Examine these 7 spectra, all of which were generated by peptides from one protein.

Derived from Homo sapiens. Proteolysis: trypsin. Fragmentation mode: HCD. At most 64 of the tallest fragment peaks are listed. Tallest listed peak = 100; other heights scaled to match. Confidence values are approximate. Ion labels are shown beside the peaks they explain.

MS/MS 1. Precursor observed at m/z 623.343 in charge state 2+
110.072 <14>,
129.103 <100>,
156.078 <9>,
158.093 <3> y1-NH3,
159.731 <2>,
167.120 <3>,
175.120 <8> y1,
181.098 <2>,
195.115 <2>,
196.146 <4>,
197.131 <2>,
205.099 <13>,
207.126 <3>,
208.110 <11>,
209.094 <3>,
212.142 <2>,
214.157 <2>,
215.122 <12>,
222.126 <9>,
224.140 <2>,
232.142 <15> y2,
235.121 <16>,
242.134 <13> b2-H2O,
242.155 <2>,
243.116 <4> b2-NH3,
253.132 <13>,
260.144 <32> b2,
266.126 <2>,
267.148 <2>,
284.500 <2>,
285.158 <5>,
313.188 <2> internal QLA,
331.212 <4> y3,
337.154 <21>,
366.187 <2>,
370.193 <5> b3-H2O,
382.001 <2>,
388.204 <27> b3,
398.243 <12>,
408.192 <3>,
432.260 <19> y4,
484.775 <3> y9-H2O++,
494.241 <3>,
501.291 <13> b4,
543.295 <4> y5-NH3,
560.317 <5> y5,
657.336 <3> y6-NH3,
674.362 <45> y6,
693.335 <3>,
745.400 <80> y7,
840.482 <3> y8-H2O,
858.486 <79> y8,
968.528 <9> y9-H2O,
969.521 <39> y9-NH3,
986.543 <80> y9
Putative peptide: MKQLANQTVGR
Match probability: 0.99
Close rivals: none

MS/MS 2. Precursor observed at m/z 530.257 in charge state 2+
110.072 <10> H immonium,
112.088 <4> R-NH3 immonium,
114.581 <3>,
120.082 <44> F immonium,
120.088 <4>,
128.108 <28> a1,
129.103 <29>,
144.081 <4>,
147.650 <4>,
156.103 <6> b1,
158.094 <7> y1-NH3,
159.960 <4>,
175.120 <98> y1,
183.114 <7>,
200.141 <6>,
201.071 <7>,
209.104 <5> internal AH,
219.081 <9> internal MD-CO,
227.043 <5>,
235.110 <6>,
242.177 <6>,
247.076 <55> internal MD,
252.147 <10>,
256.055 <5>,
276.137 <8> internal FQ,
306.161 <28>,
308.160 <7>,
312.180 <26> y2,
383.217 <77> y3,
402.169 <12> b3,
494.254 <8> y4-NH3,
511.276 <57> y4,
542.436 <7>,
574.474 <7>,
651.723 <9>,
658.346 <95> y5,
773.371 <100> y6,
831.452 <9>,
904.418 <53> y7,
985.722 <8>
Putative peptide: (ac)-LMDFQAHR
Match probability: 0.99
Close rivals: none

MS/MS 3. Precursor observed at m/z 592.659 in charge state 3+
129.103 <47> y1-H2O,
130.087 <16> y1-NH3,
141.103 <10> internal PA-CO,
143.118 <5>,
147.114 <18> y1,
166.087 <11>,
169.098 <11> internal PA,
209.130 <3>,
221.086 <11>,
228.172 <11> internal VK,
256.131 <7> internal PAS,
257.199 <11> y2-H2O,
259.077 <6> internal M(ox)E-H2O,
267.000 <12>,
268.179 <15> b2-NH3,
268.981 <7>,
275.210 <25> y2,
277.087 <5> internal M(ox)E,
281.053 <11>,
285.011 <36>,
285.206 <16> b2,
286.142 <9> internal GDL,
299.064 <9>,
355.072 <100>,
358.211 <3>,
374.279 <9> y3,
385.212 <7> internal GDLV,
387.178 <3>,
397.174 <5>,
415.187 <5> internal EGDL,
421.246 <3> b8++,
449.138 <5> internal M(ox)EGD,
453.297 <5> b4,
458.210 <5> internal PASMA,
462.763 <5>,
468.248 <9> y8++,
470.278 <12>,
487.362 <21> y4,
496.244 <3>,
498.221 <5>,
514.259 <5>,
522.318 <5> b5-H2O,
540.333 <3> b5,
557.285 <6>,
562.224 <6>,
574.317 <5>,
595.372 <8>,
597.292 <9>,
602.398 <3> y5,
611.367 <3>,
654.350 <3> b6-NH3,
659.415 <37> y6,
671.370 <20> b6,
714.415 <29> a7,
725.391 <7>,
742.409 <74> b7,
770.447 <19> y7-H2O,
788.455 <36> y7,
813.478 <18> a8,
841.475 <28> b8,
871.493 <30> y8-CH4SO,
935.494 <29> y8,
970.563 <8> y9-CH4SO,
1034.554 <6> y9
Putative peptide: KRPASMAVM(ox)EGDLVKK
Match probability: 0.99
Close rivals: none

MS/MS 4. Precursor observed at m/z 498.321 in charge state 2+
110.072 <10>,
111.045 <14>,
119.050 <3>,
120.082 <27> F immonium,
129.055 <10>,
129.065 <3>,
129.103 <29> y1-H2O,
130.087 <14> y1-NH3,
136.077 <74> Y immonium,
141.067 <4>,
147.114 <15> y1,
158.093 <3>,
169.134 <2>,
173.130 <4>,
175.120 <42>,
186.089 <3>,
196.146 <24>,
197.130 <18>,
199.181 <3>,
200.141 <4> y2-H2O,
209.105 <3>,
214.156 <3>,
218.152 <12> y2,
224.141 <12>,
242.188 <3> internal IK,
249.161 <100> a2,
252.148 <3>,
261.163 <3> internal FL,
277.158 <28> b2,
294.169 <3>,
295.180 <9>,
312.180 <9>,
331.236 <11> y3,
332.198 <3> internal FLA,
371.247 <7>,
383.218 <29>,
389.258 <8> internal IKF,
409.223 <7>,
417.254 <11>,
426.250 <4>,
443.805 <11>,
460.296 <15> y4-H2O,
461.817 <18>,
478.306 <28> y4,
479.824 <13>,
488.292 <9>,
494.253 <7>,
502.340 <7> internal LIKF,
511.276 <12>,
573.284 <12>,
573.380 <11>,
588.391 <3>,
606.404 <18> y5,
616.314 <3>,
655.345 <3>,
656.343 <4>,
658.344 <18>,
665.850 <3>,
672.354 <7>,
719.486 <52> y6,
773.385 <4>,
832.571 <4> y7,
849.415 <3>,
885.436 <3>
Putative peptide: YLIKFLAK
Match probability: 0.99
Close rivals: none

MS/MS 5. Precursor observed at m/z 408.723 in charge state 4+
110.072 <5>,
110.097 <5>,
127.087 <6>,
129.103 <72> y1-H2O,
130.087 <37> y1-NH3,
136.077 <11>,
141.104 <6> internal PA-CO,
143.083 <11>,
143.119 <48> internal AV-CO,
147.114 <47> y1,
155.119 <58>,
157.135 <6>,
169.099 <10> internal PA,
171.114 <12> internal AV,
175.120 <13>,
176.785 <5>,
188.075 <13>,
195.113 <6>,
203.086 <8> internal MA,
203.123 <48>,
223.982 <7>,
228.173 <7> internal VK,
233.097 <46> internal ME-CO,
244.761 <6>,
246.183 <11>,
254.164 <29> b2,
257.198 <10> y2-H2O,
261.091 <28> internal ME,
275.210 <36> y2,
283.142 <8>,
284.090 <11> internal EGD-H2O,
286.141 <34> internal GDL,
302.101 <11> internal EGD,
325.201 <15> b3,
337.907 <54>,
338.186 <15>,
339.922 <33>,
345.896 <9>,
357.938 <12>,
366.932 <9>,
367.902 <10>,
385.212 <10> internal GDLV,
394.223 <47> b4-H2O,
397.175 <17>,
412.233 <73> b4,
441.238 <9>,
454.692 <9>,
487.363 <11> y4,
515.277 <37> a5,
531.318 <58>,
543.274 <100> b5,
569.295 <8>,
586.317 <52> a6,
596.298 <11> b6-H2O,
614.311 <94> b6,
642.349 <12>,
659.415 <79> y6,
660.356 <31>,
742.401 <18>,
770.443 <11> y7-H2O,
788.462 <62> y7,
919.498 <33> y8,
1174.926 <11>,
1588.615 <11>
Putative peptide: RPASMAVMEGDLVKK
Match probability: 0.99
Close rivals: none

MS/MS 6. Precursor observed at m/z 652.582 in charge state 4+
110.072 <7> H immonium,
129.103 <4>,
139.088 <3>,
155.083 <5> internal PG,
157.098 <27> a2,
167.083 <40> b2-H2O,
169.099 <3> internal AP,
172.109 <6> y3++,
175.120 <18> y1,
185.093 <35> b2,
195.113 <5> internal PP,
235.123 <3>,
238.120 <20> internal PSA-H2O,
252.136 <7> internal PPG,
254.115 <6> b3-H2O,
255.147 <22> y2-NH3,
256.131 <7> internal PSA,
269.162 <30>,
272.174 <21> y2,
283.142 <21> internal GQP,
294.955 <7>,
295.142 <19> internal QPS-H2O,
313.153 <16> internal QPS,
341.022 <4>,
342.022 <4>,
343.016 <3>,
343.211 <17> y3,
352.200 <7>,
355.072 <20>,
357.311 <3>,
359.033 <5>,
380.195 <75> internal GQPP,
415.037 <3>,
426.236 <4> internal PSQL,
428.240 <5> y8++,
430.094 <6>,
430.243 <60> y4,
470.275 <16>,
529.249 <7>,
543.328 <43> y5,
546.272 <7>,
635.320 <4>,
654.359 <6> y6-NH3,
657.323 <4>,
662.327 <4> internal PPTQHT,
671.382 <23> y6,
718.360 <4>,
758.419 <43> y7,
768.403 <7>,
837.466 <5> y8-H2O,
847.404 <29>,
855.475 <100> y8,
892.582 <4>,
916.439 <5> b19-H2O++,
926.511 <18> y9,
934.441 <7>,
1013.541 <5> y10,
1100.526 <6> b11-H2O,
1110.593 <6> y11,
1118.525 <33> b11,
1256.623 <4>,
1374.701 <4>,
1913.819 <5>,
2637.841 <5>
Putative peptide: SPSPPTQHTGQPPGQPSAPSQLSAPR
Match probability: 0.99
Close rivals: none

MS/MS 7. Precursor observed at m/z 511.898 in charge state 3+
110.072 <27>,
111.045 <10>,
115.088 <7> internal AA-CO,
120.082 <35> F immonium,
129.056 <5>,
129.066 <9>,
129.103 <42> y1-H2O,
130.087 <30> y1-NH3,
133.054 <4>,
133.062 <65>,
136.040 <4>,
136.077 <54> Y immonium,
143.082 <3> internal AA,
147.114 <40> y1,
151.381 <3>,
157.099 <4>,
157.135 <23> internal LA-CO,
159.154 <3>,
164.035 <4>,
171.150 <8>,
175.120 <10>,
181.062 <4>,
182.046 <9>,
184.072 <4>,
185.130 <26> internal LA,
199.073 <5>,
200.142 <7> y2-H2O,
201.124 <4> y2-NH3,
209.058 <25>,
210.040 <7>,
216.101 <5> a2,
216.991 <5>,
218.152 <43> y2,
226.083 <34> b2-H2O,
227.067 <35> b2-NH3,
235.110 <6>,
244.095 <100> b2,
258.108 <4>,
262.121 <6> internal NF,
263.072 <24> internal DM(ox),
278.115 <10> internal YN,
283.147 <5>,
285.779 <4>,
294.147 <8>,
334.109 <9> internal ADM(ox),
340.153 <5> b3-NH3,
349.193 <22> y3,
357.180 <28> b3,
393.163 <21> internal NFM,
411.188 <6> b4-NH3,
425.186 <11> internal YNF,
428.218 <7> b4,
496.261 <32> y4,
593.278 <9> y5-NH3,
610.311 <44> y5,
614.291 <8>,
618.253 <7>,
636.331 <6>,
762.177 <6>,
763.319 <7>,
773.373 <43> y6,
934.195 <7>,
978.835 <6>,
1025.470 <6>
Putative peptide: DQLAADM(ox)YNFMAK
Match probability: 0.99
Close rivals: none

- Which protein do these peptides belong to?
  Rho GTPase-activating protein 17 (ARHGAP17, Q68EM7).

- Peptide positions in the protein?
  MKQLANQTVGR (8-18), DQLAADMYNFMAK (192-204), YLIKFLAK (377-384), KRPASMAVMEGDLVKK (480-495), RPASMAVMEGDLVKK (481-495), LMDFQAHR (502-509), SPSPPTQHTGQPPGQPSAPSQLSAPR (674-699).

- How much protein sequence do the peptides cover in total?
  9% of the sequence (82 out of 881 residues).